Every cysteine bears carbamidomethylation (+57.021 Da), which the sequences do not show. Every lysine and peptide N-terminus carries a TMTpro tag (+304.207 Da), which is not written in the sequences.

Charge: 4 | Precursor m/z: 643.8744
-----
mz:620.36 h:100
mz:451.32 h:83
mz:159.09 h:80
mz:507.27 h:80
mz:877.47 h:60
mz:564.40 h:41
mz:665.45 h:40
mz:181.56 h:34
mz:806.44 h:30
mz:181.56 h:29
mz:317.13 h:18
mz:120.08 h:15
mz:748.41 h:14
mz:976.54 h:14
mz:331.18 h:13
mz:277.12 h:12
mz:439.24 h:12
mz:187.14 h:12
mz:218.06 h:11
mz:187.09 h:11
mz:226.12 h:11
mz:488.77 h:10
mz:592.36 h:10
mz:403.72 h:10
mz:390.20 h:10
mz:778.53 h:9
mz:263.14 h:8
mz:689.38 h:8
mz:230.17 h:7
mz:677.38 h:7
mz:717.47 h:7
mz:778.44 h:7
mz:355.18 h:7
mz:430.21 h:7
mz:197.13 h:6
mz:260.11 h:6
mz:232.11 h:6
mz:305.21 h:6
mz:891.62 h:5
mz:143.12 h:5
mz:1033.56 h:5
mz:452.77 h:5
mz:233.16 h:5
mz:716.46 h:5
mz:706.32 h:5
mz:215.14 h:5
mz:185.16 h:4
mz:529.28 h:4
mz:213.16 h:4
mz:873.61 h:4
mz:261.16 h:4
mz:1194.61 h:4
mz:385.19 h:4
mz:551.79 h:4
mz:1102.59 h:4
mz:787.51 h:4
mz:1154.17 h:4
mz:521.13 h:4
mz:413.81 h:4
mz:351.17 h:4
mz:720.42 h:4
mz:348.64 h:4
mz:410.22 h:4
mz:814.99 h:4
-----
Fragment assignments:
- 120.08: F immonium
- 159.09: W immonium
- 185.16: int. VI-CO
- 187.14: int. LT-CO
- 197.13: int. LT-H2O
- 213.16: int. VI
- 215.14: int. LT
- 218.06: int. GC
- 232.11: int. CV-CO
- 233.16: int. IF-CO
- 260.11: int. CV
- 261.16: int. IF
- 277.12: int. FE
- 305.21: whole tag
- 317.13: int. VGC
- 390.20: int. IFE
- 430.21: int. GCVI
- 451.32: y1+
- 507.27: b2+
- 564.40: y2+
- 592.36: a3+
- 620.36: b3+
- 665.45: y3+
- 778.44: a4+
- 778.53: y4+
- 806.44: b4+
- 873.61: y5-H2O+
- 877.47: b5+
- 891.62: y5+
- 976.54: b6+
- 1033.56: b7+
Peptide: SDIWAVGCVIFELLTLK
Posterior probability: 0.99
Modifications: only the fixed ones
Formula: C108[13C]14H196N22[15N]4O31S
Intensity explained: 72%
Backbone bonds with an ion: 11 of 16
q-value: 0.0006
Protein match: Serine/threonine-protein kinase Nek9 (NEK9, Q8TD19)
Location: 232-248
Order taken from the database: S1-D2, C8-E12

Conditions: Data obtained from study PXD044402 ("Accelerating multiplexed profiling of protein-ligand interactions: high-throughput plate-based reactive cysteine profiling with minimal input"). The sample was taken from Homo sapiens. The study develops a plate-based, low-input, 18-plex TMT reactive cysteine profiling platform and uses it to screen electrophile libraries and covalent drugs for cysteine engagement in native human cell proteomes. Compound-treated lysates are labelled with a desthiobiotin iodoacetamide probe, multiplexed with TMT, enriched on streptavidin and analysed by LC-MS/MS. Digestion protease: trypsin. Recorded with HCD fragmentation (instrument: Orbitrap Eclipse).